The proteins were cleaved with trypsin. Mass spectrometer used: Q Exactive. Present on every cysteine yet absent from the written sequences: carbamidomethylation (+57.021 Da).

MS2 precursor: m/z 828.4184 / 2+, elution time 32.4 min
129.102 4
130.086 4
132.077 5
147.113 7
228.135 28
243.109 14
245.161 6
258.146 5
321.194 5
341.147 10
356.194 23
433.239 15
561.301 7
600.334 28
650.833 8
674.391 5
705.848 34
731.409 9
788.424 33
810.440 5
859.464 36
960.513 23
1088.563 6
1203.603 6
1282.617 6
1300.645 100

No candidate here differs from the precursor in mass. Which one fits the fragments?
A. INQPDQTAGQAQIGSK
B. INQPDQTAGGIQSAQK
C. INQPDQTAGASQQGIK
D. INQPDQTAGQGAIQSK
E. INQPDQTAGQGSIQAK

Best fit: B
Compare the matched b and y ions: 11 for A, 14 for B, 11 for C, 11 for D and 11 for E.

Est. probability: 99%
Peak labels:
129.10,y1-H2O
130.09,y1-NH3
147.11,y1
228.14,b2
243.11,NQ internal
258.15,y2-NH3
341.15,QPD internal
356.19,b3
433.24,y4
561.30,y5
650.83,y13++
674.39,y6
705.85,y14-H2O++
731.41,y7
788.42,y8
859.46,y9
960.51,y10
1088.56,y11
1203.60,y12
1300.65,y13